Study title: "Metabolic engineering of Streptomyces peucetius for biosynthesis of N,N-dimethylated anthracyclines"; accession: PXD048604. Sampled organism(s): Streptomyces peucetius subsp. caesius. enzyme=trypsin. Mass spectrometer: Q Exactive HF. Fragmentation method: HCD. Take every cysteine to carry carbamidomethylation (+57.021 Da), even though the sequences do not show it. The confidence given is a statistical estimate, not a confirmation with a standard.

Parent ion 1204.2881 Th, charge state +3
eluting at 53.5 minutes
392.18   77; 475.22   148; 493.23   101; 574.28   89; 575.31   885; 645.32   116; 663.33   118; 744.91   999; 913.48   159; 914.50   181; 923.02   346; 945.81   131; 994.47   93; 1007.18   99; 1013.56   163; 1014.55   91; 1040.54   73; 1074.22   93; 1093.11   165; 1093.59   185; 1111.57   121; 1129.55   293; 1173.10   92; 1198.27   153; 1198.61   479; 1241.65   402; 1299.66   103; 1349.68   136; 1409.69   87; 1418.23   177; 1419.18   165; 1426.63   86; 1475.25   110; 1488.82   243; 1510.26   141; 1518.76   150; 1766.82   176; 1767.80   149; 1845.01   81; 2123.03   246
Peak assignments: 392.18 -> b3, 475.22 -> b4-18, 493.23 -> b4, 574.28 -> b5-18, 575.31 -> y5, 645.32 -> b6-18, 663.33 -> b6, 744.91 -> y13^2, 913.48 -> b8, 914.50 -> y16-17^2, 923.02 -> y16^2, 1013.56 -> y9, 1093.11 -> y19^2, 1129.55 -> b10, 1173.10 -> y20^2, 1198.27 -> p-18^3, 1198.61 -> p-17^3, 1241.65 -> y21^2, 1299.66 -> b22^2, 1349.68 -> y23^2, 1409.69 -> y24-17^2, 1418.23 -> y24^2, 1426.63 -> b12, 1488.82 -> y13, 1510.26 -> y26^2, 1518.76 -> b26^2, 1766.82 -> b15, 1845.01 -> y16, 2123.03 -> b18
Top candidate: YDITVALHTDHCPKDKLDGYVRPLLDISAER (90%)
Formula: C159H252N44O50S | Calculated mass: 3609.8250 Da | Precursor error: +4.8 ppm | Matched intensity: 83% | Backbone bonds with an ion: 13 of 30 | From protein: Fructose-bisphosphate aldolase (fbaA, A0ABY6I8X1) | Location: 86-116 | Protein's organism: Streptomyces peucetius | Observed mass: 3609.842 Da | Order not shown by the fragments: Y1-I3, T9-D10, P13-D15, K16-D18, G19-R22, P23-D26, I27-R31